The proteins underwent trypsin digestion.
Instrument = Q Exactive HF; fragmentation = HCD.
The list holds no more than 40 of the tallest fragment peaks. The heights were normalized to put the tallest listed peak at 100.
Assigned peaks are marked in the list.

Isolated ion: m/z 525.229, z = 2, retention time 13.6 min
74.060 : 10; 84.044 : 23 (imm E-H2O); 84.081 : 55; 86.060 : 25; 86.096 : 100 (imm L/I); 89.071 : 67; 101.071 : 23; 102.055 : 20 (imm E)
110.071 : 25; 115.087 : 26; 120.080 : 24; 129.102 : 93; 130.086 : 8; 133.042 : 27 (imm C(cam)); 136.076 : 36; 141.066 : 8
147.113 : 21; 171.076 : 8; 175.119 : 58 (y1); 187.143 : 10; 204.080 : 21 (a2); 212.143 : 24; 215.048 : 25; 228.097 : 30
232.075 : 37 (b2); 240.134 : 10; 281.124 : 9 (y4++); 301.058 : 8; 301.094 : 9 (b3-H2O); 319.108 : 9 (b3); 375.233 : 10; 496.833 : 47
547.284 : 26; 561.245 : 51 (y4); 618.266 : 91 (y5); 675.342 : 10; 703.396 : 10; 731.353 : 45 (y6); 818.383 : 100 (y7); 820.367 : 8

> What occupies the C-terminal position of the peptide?
R = arginine.

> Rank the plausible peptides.
AC[Carbamidomethyl]SLGPC[Carbamidomethyl]ER
Certainty: 99%
Alternatives: none found

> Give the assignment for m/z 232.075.
The ion observed at m/z 232.075 is b2. It represents the first 2 residues (AC), charge 1+.